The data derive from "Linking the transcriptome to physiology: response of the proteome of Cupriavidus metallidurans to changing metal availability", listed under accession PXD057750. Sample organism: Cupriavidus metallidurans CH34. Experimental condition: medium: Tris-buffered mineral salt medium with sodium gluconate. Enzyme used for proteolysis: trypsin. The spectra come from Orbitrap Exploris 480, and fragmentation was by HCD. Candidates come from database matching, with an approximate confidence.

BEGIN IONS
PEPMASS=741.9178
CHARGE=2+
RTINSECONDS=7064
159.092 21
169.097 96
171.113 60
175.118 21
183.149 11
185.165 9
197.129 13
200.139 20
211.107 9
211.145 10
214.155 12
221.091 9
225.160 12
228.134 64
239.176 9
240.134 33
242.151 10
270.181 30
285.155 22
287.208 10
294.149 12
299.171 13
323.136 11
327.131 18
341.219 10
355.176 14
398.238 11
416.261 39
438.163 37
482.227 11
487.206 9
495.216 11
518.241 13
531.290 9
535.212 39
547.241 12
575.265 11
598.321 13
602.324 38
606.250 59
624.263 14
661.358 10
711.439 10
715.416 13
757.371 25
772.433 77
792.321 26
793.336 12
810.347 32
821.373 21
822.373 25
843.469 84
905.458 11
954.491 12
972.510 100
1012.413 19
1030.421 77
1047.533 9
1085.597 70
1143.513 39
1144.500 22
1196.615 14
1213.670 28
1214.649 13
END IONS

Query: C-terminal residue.
R, that is, arginine.

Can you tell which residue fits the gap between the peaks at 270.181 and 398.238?
They sit 128.057 apart, and that matches glutamine (Q) (residue mass 128.059).

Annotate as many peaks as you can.
175.118 y1+ +R, 416.261 y4+ +AVA, 531.290 y5+ +D, 602.324 y6+ +A, 715.416 y7+ +I, 772.433 y8+ +G, 843.469 y9+ +A, 972.510 y10+ +E, 1085.597 y11+ +L, 171.113 b2+ +GL, 270.181 b3+ +V, 398.238 b4+ +Q, 954.491 y10-H2O+, 1196.615 y12-NH3+, 598.321 y12-H2O++, 242.151 AGI internal, 341.219 LVQ internal

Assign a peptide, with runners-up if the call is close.
  GLVQLEAGIADAVAR, very high